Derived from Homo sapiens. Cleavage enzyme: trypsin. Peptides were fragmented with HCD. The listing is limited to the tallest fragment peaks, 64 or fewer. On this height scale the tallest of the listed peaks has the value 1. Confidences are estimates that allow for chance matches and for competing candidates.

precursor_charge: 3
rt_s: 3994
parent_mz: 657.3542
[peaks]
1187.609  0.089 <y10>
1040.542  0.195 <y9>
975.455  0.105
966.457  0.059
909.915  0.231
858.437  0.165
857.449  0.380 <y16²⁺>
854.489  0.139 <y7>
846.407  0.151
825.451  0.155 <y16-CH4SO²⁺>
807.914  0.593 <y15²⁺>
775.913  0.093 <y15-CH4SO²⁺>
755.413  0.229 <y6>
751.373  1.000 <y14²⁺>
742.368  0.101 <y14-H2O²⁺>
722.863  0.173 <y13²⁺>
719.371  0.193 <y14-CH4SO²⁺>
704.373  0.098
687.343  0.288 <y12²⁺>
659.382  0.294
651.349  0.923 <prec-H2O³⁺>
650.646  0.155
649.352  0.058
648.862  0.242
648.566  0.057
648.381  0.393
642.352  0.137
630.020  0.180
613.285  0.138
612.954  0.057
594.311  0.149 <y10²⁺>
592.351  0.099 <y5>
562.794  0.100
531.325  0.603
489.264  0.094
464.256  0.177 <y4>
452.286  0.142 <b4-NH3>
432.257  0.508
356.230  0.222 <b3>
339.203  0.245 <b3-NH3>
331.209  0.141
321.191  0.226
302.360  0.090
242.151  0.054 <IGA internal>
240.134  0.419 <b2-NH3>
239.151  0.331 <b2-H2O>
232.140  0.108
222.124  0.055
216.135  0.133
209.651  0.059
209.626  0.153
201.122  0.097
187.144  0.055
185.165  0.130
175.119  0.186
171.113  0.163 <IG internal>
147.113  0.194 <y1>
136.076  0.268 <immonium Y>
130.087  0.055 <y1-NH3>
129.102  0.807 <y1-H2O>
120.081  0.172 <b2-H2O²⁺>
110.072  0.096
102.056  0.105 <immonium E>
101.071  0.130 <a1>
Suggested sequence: QKVIGAGEFGEVYKGM(+15.99)LK
ID confidence: almost certain, 99%
Modifications: oxidation on M16
Chemical formula: C89H144N22O26S
Monoisotopic mass: 1969.0343 Da
Precursor error: +3.3 ppm
Bonds covered: 12 of 17
Source protein: Ephrin type-A receptor 2 (EPHA2, P29317)
Position in protein: 616-633
Precursor neutral mass: 1969.041 Da